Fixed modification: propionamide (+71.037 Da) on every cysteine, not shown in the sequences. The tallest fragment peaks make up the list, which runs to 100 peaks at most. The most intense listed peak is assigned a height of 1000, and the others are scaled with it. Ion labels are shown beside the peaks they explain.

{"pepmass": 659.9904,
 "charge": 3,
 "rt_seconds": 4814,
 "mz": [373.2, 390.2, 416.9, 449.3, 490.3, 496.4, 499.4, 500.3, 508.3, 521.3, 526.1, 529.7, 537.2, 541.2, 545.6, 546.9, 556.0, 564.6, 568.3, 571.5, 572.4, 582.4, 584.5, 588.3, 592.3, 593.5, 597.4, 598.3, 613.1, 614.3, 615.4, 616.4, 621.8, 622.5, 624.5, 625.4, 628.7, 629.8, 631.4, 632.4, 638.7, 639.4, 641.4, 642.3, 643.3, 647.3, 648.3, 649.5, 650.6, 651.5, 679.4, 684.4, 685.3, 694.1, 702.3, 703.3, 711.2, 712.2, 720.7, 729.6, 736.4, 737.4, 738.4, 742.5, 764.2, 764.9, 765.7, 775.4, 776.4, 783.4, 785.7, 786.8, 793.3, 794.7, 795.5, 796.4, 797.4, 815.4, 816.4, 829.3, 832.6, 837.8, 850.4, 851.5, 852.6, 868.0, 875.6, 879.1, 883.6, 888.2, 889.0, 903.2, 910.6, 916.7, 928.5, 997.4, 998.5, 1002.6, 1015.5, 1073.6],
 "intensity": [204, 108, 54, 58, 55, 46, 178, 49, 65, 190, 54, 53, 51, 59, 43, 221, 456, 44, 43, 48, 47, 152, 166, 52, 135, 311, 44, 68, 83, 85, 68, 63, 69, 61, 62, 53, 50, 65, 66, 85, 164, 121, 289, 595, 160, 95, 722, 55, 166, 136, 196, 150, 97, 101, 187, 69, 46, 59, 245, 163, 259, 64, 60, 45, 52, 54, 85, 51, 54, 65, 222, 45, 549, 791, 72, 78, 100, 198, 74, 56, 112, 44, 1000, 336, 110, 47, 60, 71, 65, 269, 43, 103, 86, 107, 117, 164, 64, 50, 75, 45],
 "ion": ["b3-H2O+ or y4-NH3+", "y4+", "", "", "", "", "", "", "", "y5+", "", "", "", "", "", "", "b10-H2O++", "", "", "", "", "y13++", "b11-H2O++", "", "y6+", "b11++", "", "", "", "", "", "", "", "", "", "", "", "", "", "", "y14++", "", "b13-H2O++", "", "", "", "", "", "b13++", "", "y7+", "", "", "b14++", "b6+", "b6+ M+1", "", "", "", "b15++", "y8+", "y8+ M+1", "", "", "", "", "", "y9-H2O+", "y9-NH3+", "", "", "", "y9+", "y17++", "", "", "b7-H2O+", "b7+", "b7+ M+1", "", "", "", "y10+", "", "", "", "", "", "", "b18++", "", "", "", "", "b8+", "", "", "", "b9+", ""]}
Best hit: EFNPDVIISIGGGSAMDAGK, 99%
Modified residues: none
Bonds covered: 13 of 19
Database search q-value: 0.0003
From protein: Aldehyde-alcohol dehydrogenase (adhE1, Q184F6)
Taxon: Clostridioides difficile
Neutral mass: 1976.949 Da
Order taken from the database: E1-N3, P4-V6, D17-A18, G19-K20

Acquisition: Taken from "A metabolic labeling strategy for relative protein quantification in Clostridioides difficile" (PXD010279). The sample comes from Clostridioides difficile 630. Recorded for this sample: strain: 630Δerm; material: cells; extract: cytosolic protein fraction; medium: brain heart infusion (BHI) complex medium; time: late exponential phase; internal standard: 15N-labelled cells grown on 15N-CDCM. The digestion used trypsin. Fragmentation was carried out by CID, with LTQ Orbitrap Velos as the instrument. Low-resolution MS/MS; allow 0.5 m/z on fragment masses.